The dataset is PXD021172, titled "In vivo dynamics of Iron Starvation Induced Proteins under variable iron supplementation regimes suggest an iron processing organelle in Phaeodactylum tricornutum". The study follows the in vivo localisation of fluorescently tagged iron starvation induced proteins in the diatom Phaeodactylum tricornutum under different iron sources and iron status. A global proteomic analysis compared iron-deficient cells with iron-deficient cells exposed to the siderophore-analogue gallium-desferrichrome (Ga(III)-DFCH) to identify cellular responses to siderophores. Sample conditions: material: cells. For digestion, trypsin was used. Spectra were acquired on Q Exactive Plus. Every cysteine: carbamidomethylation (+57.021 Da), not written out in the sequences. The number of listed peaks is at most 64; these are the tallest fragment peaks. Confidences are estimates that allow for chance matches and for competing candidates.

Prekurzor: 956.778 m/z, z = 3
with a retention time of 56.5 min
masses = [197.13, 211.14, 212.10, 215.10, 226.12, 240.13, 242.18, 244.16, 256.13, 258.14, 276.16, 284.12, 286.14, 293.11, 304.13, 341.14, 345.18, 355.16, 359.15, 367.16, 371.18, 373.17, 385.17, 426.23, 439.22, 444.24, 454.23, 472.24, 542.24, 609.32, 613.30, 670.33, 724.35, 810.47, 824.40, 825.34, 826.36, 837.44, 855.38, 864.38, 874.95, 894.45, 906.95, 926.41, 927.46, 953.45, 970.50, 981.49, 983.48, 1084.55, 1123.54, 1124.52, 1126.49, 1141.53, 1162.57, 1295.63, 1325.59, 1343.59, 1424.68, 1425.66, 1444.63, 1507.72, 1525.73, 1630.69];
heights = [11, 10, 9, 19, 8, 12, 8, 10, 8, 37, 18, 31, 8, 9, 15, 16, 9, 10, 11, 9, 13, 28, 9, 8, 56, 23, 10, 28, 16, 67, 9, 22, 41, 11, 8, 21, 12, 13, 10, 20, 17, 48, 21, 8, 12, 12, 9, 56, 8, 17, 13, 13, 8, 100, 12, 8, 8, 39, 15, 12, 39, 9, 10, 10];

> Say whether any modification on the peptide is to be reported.
Yes, it has oxidation on W17.

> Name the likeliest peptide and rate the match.
VDSGLKPLCGGGPGETW[Oxidation]CSGLDGLYEK [0.90]

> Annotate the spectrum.
* 276.16 = y2
* 439.22 = y3
* 609.32 = y5
* 724.35 = y6
* 894.45 = y8
* 981.49 = y9
* 1343.59 = y11
* 1444.63 = y12
* 1630.69 = y14
* 864.38 = y15++
* 215.10 = b2
* 359.15 = b4
* 472.24 = b5
* 810.47 = b8
* 970.50 = b9
* 1084.55 = b11
* 1295.63 = b14
* 1424.68 = b15
* 1525.73 = b16
* 258.14 = y2-H2O
* 855.38 = y15-H2O++
* 284.12 = b3-H2O
* 341.14 = b4-H2O
* 454.23 = b5-H2O
* 1507.72 = b16-H2O
* 444.24 = a5
* 211.14 = int. PL
* 212.10 = int. GGP
* 242.18 = int. LK
* 286.14 = int. GLD
* 293.11 = int. YE
* 304.13 = int. TW[Oxidation]
* 371.18 = int. PLC
* 373.17 = int. DSGL
* 385.17 = int. PGET
* 542.24 = int. PLCGGG

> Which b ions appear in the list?
b2, b4, b5, b8, b9, b11, b14, b15 and b16.

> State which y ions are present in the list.
y2, y3, y5, y6, y8, y9, y11, y12, y14 and y15.

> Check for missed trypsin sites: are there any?
None were missed.